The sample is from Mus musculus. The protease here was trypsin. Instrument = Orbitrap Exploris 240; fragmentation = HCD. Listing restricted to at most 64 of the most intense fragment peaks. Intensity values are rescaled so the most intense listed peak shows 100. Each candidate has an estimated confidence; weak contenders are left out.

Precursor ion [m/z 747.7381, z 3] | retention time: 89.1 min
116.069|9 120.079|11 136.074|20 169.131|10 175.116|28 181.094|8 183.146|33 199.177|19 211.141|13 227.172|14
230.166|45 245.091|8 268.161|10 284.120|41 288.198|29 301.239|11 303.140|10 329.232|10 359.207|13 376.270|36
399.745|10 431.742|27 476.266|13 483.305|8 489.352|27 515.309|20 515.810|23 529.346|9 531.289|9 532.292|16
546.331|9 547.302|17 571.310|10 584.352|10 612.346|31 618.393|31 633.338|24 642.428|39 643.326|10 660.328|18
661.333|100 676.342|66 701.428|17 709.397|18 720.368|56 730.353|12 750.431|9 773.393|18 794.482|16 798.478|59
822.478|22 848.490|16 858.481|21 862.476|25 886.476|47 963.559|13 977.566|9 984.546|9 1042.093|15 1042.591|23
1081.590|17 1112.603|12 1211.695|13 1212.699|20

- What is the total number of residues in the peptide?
  Residues: 16.

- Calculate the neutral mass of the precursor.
  M = (m/z − 1.00728) × 3 = 2240.192 Da.

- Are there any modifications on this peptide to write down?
  Yes. To be listed: a TMT 6/10/11-plex tag on the N-terminus, oxidation on M2, oxidation on M13 and a TMT 6/10/11-plex tag on K16.

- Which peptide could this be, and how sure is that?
    [+229.1629]-VM[+15.9949]AEPIPLPADPM[+15.9949]ELK[+229.1629] (0.99)

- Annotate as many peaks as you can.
  230.166 = tag ion; 284.120 = internal-PAD; 301.239 = a1; 329.232 = b1; 376.270 = y1; 399.745 = y5-CH4SO²⁺; 431.742 = y5²⁺; 476.266 = b2; 483.305 = b3-CH4SO; 489.352 = y2; 547.302 = b3; 612.346 = b4-CH4SO; 618.393 = y3; 676.342 = b4; 701.428 = y4-CH4SO; 709.397 = b5-CH4SO; 773.393 = b5; 798.478 = y5-CH4SO; 822.478 = b6-CH4SO; 858.481 = a6; 862.476 = y5; 886.476 = b6; 984.546 = y7-CH4SO; 1081.590 = y8-CH4SO

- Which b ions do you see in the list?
  b1, b2, b3, b4, b5 and b6.